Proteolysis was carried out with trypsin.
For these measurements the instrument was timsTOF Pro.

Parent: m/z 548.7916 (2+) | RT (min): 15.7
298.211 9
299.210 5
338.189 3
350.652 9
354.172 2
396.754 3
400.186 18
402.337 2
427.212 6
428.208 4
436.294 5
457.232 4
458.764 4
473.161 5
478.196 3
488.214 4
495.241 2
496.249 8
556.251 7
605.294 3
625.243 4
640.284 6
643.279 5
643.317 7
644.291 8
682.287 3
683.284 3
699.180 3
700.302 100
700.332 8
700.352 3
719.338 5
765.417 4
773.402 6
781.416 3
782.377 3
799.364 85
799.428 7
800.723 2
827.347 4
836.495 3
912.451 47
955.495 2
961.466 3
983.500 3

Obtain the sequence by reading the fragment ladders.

Since the precursor at m/z 548.7916 has charge 2+, its neutral mass is 1095.569 Da.

y series, read from the C-terminus, beginning at water plus a proton (19.018):
y? 427.212: +408.194 = a stretch of undetermined residues
y? 556.251: +129.039 = E
y? 643.279: +87.028 = S
y? 700.302: +57.023 = G
y? 799.364: +99.062 = V
y? 912.451: +113.087 = L/I
y? 983.500: +71.049 = A
Final y -> MH+: 113.08 = L/I

Reading, N- to C-terminus: LALVGSE<408.194> (unresolved stretches are given as masses). Leu and Ile weigh the same, so both are written L.

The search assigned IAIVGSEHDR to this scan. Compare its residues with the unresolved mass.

408.194: HDR, 408.187 by calculation
Calculated mass 1095.567 Da; observed 1095.569 Da.

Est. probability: 0.99
Peak annotations: y3 at 427.21, y4 at 556.25, y5 at 643.28, y6 at 700.30, y6++ at 350.65, y7 at 799.36, y7++ at 400.19, y8 at 912.45, y9 at 983.50, b3 at 298.21, y6-H2O at 682.29, y6-NH3 at 683.28, b5-H2O at 436.29